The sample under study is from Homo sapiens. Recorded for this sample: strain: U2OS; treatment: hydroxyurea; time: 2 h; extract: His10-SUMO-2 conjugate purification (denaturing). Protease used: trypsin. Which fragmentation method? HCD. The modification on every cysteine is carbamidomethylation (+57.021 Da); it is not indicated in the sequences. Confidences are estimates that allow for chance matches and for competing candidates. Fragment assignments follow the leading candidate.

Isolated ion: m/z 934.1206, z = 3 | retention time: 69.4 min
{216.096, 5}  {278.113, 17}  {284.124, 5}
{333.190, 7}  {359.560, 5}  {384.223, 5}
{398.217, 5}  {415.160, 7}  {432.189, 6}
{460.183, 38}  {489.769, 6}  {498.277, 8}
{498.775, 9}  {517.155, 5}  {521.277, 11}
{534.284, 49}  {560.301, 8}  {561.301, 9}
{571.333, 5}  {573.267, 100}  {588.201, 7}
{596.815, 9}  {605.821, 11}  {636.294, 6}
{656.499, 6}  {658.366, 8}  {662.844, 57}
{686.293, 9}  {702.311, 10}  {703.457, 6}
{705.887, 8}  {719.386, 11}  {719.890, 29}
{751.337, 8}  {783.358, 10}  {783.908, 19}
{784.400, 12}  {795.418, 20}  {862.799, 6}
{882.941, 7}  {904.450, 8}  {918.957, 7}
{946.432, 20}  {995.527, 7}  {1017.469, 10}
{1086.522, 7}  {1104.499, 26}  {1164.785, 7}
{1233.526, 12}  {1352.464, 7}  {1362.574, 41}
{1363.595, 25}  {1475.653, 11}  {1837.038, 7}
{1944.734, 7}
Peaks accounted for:
* 662.844 = b12++
* 1362.574 = y11+
* 719.890 = b13++ isotope
* 1104.499 = y9+
* 946.432 = y7+
* 795.418 = b7+
* 783.908 = b14++
* 1233.526 = y10+
* 1475.653 = y12+
* 605.821 = b11++
* 719.386 = b13++
* 521.277 = y4+
* 783.358 = y6+
* 1017.469 = y8+
* 498.775 = b9++ isotope
* 596.815 = b11-H2O++
* 498.277 = b9++
* 658.366 = b6+
* 882.941 = b16-H2O++
* 333.190 = y2+
* 995.527 = b9+
* 918.957 = b17-NH3++
* 489.769 = b9-NH3++
* 636.294 = y5+
* 571.333 = b5+
* 398.217 = b7++
* 216.096 = internal SQ
Likeliest peptide: RGPLFSHLSSQNIEESAYFDSTWK isolated at M+1 - 90%
Mods: none
Formula: C126H183N33O40
Bond coverage: 15 of 23
Protein: Zinc transporter ZIP6 (SLC39A6, Q13433)
Protein's organism: Homo sapiens
Stretches of unproven order: R1-F5, L8-S9, S10-Q11, S21-T22, W23-K24